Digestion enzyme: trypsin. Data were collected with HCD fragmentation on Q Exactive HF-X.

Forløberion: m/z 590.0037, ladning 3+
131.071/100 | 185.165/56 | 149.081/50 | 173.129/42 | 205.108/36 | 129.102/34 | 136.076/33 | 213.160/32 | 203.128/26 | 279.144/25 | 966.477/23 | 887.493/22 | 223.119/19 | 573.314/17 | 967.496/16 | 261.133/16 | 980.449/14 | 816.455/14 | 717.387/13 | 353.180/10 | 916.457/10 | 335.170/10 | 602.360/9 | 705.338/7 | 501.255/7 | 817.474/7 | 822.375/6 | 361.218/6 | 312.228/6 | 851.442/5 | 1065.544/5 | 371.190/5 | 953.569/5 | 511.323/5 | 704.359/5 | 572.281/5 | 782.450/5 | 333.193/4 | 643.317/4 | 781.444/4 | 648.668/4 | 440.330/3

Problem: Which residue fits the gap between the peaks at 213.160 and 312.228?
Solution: The residue mass of valine (V) is 99.068, which matches the gap of 99.068.

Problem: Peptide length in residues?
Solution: A total of 17 residues.

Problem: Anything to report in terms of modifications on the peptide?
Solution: No.

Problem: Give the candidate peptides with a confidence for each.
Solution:
  VLVTAPSNVAVDQLSVR, 99%

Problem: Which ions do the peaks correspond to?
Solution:
185.17: a(2)
213.16: b(2)
312.23: b(3)
361.22: y(3)
602.36: y(5)
717.39: y(6)
816.46: y(7)
887.49: y(8)

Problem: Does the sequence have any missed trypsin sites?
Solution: Missed cleavages: none.

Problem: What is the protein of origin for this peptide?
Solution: Regulator of nonsense transcripts 1, putative (PF3D7_1005500, A0A143ZY29), residues 858 to 874.